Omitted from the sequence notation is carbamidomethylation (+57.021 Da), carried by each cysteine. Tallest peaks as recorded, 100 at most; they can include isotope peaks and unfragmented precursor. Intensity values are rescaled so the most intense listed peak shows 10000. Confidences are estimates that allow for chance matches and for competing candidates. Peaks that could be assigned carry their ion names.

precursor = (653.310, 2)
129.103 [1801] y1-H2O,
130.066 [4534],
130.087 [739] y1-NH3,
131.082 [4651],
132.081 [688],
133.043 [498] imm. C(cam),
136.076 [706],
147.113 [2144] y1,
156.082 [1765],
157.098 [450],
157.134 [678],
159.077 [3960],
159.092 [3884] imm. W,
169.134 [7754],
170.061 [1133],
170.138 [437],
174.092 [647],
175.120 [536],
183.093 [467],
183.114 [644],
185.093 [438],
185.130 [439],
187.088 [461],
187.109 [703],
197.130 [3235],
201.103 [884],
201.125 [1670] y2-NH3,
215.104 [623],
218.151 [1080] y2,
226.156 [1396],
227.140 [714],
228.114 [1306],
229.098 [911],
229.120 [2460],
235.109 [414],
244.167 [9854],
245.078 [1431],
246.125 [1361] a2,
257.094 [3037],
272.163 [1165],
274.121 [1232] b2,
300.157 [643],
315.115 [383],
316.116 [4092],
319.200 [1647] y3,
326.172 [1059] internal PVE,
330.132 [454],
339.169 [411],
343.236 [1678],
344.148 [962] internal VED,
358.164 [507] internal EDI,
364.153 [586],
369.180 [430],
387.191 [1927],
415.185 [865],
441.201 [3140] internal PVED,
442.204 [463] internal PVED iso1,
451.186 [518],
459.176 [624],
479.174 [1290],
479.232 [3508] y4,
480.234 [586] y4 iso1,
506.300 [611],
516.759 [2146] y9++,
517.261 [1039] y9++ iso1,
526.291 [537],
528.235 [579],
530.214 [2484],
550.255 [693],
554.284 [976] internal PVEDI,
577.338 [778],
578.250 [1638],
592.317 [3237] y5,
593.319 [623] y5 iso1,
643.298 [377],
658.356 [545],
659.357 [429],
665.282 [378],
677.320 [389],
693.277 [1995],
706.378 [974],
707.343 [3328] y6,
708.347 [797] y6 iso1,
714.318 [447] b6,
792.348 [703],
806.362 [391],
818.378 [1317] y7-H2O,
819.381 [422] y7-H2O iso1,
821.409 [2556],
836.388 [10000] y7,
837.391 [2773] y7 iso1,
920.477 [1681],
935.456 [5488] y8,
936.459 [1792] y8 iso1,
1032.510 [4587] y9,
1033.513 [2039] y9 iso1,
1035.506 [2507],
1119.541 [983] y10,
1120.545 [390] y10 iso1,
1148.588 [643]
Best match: WSPVEDICTAK (prob. 99%)
Modifications: only the fixed ones; Formula: C57H88N14O19S; Calculated mass: 1304.6071 Da; Explained intensity: 42%; Bond coverage: 10 of 10; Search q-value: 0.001; Protein match: Antithrombin-III (SERPINC1, A0A6J2EUB4); Species: Zalophus californianus; Measured neutral mass: 1304.605 Da

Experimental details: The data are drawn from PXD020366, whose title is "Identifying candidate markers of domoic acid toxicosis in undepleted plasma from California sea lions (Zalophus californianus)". Sample source (organism): Zalophus californianus. Sample conditions: material: plasma, undepleted. The enzyme used for digestion was trypsin. MS used: Orbitrap Fusion Lumos.